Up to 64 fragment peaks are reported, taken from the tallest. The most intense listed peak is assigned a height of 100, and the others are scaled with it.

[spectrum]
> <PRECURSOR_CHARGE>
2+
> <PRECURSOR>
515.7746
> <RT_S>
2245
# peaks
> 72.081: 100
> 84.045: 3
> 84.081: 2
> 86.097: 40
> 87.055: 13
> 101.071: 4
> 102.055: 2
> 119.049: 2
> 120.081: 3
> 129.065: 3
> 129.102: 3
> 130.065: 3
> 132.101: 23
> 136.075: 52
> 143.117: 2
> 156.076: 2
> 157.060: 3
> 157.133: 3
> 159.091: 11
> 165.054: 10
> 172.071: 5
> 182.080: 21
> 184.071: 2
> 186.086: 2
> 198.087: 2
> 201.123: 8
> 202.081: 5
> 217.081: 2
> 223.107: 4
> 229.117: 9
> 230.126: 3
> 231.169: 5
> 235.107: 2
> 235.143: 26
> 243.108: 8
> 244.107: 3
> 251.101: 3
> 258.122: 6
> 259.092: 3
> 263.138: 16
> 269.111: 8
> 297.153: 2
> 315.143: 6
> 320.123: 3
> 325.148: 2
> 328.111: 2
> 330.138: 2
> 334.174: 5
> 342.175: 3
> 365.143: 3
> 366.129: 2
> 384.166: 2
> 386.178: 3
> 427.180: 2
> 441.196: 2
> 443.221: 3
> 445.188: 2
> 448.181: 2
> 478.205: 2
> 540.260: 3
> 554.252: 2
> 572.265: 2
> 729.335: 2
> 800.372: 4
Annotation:
132.10: y1 +L
231.17: y2 +V
229.12: b2 +VE
445.19: b4 +ES
729.34: b7 +IGN
800.37: b8 +A
427.18: b4-H2O
540.26: b5-H2O
201.12: a2
172.07: int(GN)
186.09: int(NA)
217.08: int(ES)
243.11: int(GNA)
259.09: int(EE)
342.18: int(GNAV)
72.08: V immonium
84.05: E-H2O immonium
86.10: L/I immonium
87.06: N immonium
102.06: E immonium
Hits:
- VEESIGNAVL [0.99]
Modifications: none
Formula: C44H75N11O17
Precursor error: +0.4 ppm
Bond coverage: 5 of 9
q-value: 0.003
From protein: TBC1 domain family member 14 (TBC1D14, Q9P2M4)
Location: 366-375
Species: Homo sapiens
Stretches of unproven order: V1-E2, E3-S4, I5-N7

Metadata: The sample was taken from Homo sapiens. Immunopeptidomes of renal cell carcinoma tumours from 13 patients were profiled to find tumour-specific HLA class I ligands and neoantigens. Patient exome sequencing gave personalised protein databases. Peptides were identified by database search and de novo sequencing, and each tumour's peptides were fractionated and run as a fraction series. Sample conditions: material: kidney tumour tissue; clinical group: renal cell carcinoma; extract: HLA class I immunopeptides (W6/32 immunoprecipitation); fraction: 3. Note that the peptides were measured with no protease digestion. Spectra from Q Exactive HF.